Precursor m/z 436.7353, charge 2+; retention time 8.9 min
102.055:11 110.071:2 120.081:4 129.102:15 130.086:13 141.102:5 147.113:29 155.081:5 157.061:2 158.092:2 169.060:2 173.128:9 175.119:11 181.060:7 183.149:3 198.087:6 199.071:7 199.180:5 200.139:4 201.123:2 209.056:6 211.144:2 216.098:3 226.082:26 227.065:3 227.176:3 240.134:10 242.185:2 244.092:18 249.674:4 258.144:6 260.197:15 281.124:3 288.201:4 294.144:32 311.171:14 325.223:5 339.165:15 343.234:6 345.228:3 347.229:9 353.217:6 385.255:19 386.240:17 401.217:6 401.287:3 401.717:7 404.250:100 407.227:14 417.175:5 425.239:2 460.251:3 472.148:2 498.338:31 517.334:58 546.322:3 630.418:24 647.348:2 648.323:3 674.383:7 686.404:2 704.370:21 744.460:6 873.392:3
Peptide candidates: {"EGGMPLLR": "99%"}
Elemental formula: C37H65N11O11S; Mass error: -2.9 ppm; Matched intensity: 17%; Cleavages seen: 6 of 7; Observed mass: 871.456 Da; Order not fixed by the main ion series: E1-G2
Annotated peaks: 102.055 a1, 158.092 y1-NH3, 169.060 b2-H2O, 175.119 y1, 216.098 a3, 226.082 b3-H2O, 244.092 b3, 249.674 y4^2+, 288.201 y2, 401.287 y3, 498.338 y4, 686.404 y6

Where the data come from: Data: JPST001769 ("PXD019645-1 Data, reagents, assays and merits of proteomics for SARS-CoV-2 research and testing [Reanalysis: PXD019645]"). Enzyme used for proteolysis: trypsin. Mass spectrometer: Orbitrap Fusion Lumos.